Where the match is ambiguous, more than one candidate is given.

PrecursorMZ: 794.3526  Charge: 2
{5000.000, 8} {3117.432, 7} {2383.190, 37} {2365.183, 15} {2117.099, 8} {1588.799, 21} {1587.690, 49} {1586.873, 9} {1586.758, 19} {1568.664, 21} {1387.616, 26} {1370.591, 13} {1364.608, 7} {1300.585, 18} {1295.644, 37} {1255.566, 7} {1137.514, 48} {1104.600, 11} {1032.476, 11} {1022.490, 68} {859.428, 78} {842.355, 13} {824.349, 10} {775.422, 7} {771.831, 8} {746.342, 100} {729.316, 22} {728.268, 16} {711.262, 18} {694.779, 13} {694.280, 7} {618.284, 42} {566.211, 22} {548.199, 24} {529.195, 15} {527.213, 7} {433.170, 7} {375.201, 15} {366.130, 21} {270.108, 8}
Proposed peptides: {"EASYDYLQNEAER": "confident"}
Modifications: none
Calculated mass: 1586.6849 Da
Precursor error: +3.6 ppm
Matched intensity: 69%
Peak annotations:
746.342,y6
859.428,y7
1022.490,y8
1587.690,precursor
1137.514,y9
618.284,y5
1387.616,y11
548.199,b5-H2O
729.316,y6-NH3
566.211,b5
366.130,internal SYD
1300.585,y10
711.262,b6-H2O
375.201,y3
529.195,internal SYDY
1370.591,y11-NH3
842.355,b7
824.349,b7-H2O
270.108,b3-H2O
433.170,b4-H2O

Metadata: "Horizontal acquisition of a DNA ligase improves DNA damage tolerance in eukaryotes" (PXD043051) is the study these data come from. The biological material was derived from Adineta vaga. Experimental condition: material: whole animal soluble protein extract. The proteins underwent trypsin digestion. Measured on timsTOF Pro.